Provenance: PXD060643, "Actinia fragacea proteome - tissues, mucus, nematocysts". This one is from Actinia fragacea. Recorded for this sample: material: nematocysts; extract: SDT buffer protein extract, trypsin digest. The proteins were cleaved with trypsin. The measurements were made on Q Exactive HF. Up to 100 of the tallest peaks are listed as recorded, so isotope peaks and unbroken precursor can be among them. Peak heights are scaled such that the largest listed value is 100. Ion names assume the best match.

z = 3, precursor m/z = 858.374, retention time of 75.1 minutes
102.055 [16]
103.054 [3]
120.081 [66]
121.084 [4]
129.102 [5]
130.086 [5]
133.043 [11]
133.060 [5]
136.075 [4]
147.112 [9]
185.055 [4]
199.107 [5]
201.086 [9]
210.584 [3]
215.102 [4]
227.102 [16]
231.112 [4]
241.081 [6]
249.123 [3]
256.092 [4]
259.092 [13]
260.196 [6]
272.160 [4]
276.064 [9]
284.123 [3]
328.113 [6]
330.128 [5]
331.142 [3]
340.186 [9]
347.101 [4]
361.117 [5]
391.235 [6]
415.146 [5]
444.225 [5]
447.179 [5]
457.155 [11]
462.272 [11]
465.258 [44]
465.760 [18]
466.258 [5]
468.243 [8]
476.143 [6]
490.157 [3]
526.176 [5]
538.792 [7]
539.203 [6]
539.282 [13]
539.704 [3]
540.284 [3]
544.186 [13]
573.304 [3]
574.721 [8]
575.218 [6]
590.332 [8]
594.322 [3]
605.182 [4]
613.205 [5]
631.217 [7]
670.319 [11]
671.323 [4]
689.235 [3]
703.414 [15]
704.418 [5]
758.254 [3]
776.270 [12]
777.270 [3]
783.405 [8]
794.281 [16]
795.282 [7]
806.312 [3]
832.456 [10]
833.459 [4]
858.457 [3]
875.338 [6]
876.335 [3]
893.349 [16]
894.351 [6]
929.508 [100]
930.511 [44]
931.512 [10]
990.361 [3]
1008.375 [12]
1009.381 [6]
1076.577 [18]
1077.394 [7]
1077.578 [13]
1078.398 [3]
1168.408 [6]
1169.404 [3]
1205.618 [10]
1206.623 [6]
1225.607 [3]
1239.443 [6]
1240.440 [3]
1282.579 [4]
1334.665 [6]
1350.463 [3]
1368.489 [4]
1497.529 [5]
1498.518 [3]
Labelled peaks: y_1 +K (147.112), y_2 +I (260.196), y_3 +M (391.235), y_4 +A (462.272), y_5 +Q (590.332), y_6 +I (703.414), y_7 +E (832.456), y_8 +P (929.508), y_8²⁺ (465.258), y_9 +F (1076.577), y_9²⁺ (538.792), y_10 +E (1205.618), y_11 +E (1334.665), b_4 (415.146), b_5 +E (544.186), b_6 +S (631.217), b_7 +Y (794.281), b_8 +V (893.349), b_9 +D (1008.375), b_10 +C(cam) (1168.408), b_11 +A (1239.443), b_12 +E (1368.489), b_13 +E (1497.529), y_1-H2O (129.102), y_1-NH3 (130.086), y_5-NH3 (573.304), b_5-H2O (526.176), b_6-H2O (613.205), b_7-H2O (776.270), b_8-H2O (875.338), b_9-H2O (990.361), b_12-H2O (1350.463), int(PE-CO) (199.107), int(AE) (201.086), int(VD) (215.102), int(PE) (227.102), int(EE-H2O) (241.081), int(EE) (259.092), int(DC(cam)) (276.064), int(PDD) (328.113), int(AEE) (330.128), int(QAM) (331.142), int(PEI) (340.186), int(DC(cam)A) (347.101), int(C(cam)AE) (361.117), int(IQAM) (444.225), int(PDDE) (457.155), int(PEIQ) (468.243), int(DC(cam)AE) (476.143), int(C(cam)AEE) (490.157), int(PEIQA) (539.282), int(PEIQAM) (670.319), imm E (102.055), imm F (120.081), imm C(cam) (133.043), imm Y (136.075), imm F M+1 (121.084), y_8²⁺ M+1 (465.760), y_8²⁺ M+2 (466.258), int(PEIQA) M+1 (540.284), int(PEIQAM) M+1 (671.323), y_6 M+1 (704.418), b_7-H2O M+1 (777.270), b_7 M+1 (795.282), y_7 M+1 (833.459), b_8-H2O M+1 (876.335), b_8 M+1 (894.351), y_8 M+1 (930.511), y_8 M+2 (931.512), b_9 M+1 (1009.381), y_9 M+1 (1077.578), b_10 M+1 (1169.404), y_10 M+1 (1206.623), b_11 M+1 (1240.440)
Top candidate: SPDDESYVDC(cam)AEEFPEIQAMIK
Match probability: 98%
Modified residues: carbamidomethylation on C10
Elemental formula: C110H165N25O42S2
Calculated monoisotopic mass: 2572.0985 Da
Cleavages seen: 18 of 21
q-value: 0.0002
Source protein: Myotrophin-like (LOC116294760, A0A6P8HS28)
Residues the ladder does not order: S1-D4